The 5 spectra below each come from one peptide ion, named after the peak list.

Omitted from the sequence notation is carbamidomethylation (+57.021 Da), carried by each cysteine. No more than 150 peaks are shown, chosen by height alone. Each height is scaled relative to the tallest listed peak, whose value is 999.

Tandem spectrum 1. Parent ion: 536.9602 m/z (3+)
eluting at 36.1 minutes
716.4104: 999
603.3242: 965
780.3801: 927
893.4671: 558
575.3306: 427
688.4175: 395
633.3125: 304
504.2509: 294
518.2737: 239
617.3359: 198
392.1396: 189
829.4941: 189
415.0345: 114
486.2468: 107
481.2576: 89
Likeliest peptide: RPYSVILFDEIEK
Estimated probability: 0.98
Formula: C75H117N17O22
Calculated monoisotopic mass: 1607.8559 Da
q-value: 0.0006
Observed mass: 1607.859 Da
Fragment ions: 518.2737 y4+, 633.3125 y5+ +D, 780.3801 y6+ +F, 893.4671 y7+ +L, 504.2509 b4+, 603.3242 b5+ +V, 716.4104 b6+ +I, 829.4941 b7+ +L, 486.2468 b4-H2O+, 575.3306 a5+, 688.4175 a6+

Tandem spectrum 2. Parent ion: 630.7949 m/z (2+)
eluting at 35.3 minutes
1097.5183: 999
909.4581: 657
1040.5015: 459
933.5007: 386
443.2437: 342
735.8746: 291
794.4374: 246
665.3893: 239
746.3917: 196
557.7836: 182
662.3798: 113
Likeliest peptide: YGMDEYLEIK
Estimated probability: 0.99
Formula: C57H85N11O19S
Calculated monoisotopic mass: 1259.5744 Da
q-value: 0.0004
Observed mass: 1259.575 Da
Fragment ions: 665.3893 y5+, 794.4374 y6+ +E, 909.4581 y7+ +D, 1040.5015 y8+ +M, 1097.5183 y9+ +G

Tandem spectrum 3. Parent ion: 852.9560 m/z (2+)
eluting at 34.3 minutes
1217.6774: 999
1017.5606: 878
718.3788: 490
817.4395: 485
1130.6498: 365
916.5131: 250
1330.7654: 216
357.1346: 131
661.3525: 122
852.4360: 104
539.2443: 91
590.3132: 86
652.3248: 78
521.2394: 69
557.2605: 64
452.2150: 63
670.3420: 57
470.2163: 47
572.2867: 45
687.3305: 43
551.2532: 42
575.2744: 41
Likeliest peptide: GESTLSITVVGASGDLAK
Estimated probability: 0.99
Formula: C72H125N19O28
Calculated monoisotopic mass: 1703.8941 Da
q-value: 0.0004
Observed mass: 1703.897 Da
Fragment ions: 590.3132 y6+, 661.3525 y7+ +A, 718.3788 y8+ +G, 817.4395 y9+ +V, 916.5131 y10+ +V, 1017.5606 y11+ +T, 1130.6498 y12+ +I, 1217.6774 y13+ +S, 1330.7654 y14+ +L, 575.2744 b6+, 357.1346 b4-H2O+, 470.2163 b5-H2O+, 557.2605 b6-H2O+, 670.3420 b7-H2O+

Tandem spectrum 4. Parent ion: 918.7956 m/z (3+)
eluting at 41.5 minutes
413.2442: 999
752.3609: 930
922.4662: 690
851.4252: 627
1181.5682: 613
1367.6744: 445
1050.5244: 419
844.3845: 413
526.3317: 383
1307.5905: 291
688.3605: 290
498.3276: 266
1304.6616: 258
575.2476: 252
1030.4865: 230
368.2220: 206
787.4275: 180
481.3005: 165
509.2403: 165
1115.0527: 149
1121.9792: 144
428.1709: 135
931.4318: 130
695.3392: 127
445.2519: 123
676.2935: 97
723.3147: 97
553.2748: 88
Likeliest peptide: GLELIPSENFTSVSVMQAVGSVM(ox)TNK
Estimated probability: 0.90
Formula: C118H196N30O41S2
Calculated monoisotopic mass: 2753.3616 Da
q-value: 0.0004
Observed mass: 2753.365 Da
Fragment ions: 509.2403 y4+, 695.3392 y6+ +SV, 752.3609 y7+ +G, 851.4252 y8+ +V, 922.4662 y9+ +A, 1050.5244 y10+ +Q, 1181.5682 y11+ +M, 1367.6744 y13+ +SV, 413.2442 b4+, 688.3605 y7-CH4SO+, 787.4275 y8-CH4SO+, 575.2476 int. PSENF, 676.2935 int. PSENFT

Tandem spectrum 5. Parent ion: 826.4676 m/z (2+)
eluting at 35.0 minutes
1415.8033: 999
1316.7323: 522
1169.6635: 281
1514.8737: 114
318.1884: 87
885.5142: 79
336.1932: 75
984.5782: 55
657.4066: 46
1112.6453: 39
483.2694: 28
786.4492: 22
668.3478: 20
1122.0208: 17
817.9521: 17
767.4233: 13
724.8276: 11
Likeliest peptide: HVVFGQVVEGLNVVR
Estimated probability: 0.99
Formula: C75H122N22O20
Calculated monoisotopic mass: 1650.9206 Da
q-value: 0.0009
From protein: Peptidyl-prolyl cis-trans isomerase CYP19-1 (CYP19-1, Q38900)
Taxon: Arabidopsis thaliana
Observed mass: 1650.921 Da
Fragment ions: 657.4066 y6+, 786.4492 y7+ +E, 885.5142 y8+ +V, 984.5782 y9+ +V, 1112.6453 y10+ +Q, 1169.6635 y11+ +G, 1316.7323 y12+ +F, 1415.8033 y13+ +V, 1514.8737 y14+ +V, 483.2694 b4+, 668.3478 b6+ +GQ, 767.4233 b7+ +V, 318.1884 b3-H2O+, 817.9521 prec-NH3++

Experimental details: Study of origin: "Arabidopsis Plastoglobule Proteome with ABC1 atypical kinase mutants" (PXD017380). Organism: Arabidopsis thaliana. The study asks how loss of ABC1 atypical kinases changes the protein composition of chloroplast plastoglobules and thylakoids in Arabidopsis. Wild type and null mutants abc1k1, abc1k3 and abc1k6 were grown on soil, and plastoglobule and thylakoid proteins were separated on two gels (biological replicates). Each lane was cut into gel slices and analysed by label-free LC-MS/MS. Protein digestion was performed with trypsin. Source instrument: Q Exactive.